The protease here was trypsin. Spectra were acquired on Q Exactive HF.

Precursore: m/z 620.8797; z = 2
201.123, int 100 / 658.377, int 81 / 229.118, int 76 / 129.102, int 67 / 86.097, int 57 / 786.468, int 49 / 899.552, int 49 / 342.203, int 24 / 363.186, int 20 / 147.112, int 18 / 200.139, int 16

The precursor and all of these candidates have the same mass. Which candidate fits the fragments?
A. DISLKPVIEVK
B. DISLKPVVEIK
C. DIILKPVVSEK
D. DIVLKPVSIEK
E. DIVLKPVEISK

C
Tally of matched b and y ions: 2 for A, 2 for B, 7 for C, 2 for D and 2 for E.

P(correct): 0.99
Annotated peaks: y1 = 147.112 | y3 = 363.186 | y6 = 658.377 | y7 = 786.468 | y8 = 899.552 | b2 = 229.118 | b3 = 342.203 | y1-H2O = 129.102 | a2 = 201.123 | L/I immonium = 86.097